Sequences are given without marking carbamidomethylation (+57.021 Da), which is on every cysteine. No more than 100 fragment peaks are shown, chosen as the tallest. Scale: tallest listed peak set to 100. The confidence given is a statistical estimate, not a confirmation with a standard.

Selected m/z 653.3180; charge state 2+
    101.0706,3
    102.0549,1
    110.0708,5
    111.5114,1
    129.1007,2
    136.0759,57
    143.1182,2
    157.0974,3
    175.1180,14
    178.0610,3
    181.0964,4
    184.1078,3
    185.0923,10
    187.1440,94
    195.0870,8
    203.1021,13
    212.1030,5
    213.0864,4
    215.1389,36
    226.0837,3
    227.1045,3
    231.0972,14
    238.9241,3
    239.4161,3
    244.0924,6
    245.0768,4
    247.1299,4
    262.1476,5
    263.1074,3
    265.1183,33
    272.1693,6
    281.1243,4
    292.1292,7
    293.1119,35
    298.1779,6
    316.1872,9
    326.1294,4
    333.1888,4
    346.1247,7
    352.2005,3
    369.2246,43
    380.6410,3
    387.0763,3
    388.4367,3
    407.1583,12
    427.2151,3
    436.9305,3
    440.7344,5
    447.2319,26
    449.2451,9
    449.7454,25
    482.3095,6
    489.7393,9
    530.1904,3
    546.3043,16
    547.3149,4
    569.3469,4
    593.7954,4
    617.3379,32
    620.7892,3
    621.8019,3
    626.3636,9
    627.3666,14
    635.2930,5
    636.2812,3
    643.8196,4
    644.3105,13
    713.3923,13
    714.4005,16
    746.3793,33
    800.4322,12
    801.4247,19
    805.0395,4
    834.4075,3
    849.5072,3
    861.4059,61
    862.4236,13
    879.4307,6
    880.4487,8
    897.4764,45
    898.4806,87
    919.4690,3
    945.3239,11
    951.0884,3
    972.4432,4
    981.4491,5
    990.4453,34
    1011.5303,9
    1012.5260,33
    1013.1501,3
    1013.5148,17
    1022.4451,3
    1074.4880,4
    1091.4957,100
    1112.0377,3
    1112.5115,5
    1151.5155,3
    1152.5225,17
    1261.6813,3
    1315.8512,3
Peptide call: TLTEDEAVNASR
Match probability: 99%
Alternative assignments: none found
PTMs: none | Calculated monoisotopic mass: 1304.6208 Da | Observed mass: 1304.621 Da | Order taken from the database: T1-L2
Annotated peaks:
102.0549	E immonium
175.1180	y1
187.1440	a2
215.1389	b2
262.1476	y2
298.1779	b3-H2O
316.1872	b3
333.1888	y3
346.1247	TED internal
427.2151	b4-H2O
447.2319	y4
546.3043	y5
593.7954	y11-H2O 2+
617.3379	y6
644.3105	prec-H2O 2+
746.3793	y7
861.4059	y8
972.4432	y9-H2O
990.4453	y9
1091.4957	y10
Probable co-eluting peptide: YQNPSSGSLPPR/2 at m/z 651.83, with y2 272.1693, b2 292.1292, y3 369.2246, y4 482.3095, y6 626.3636, y7 713.3923, y9 897.4764

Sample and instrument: Sample conditions: run type: standard. Which fragmentation method? HCD. These are synthetic peptides, not a digest.